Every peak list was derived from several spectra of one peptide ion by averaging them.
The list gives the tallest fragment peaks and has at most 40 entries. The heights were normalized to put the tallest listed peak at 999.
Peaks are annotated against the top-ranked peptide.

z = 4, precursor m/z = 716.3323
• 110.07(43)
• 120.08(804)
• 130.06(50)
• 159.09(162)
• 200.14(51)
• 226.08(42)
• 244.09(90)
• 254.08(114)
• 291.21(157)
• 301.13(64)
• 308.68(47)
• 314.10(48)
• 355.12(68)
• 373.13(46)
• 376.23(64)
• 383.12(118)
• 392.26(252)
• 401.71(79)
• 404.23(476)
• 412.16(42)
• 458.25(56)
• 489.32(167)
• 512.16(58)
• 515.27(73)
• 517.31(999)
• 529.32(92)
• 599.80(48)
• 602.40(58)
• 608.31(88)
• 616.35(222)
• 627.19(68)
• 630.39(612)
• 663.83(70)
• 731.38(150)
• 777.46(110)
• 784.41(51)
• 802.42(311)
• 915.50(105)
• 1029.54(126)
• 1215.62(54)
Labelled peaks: {"y1 +K(itraq4)": 291.21, "y2 +T": 392.26, "y3 +H": 529.32, "y4 +S": 616.35, "y4^2": 308.68, "y5 +D": 731.38, "y6 +A": 802.42, "y6^2": 401.71, "y7 +I": 915.50, "y7^2": 458.25, "y8 +N": 1029.54, "y8^2": 515.27, "y9 +W": 1215.62, "y9^2": 608.31, "b3 +(itraq4)-TSA": 404.23, "b4 +L": 517.31, "b5 +L": 630.39, "b6 +F": 777.46, "y6-H2O": 784.41, "y9-NH3^2": 599.80, "y10-NH3^2": 663.83, "a3": 376.23, "a4": 489.32, "a5": 602.40, "DQ internal": 244.09, "WN internal": 301.13, "EDQ-H2O internal": 355.12, "EDQ internal": 373.13, "imm H": 110.07, "imm F": 120.08, "imm W": 159.09}
Proposed sequence: (itraq4)-TSALLFSS(ph)DEEDQWNIADSHTK(itraq4)
ID confidence: 0.50
Alternative assignments: (itraq4)-TSALLFS(ph)SDEEDQWNIADSHTK(itraq4) (prob. 0.45)
Protein match: WASH complex subunit 2 (Washc2, Q6PGL7) | Protein positions: 607-628

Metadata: The sample was sourced from Mus musculus. The fragmentation method was HCD.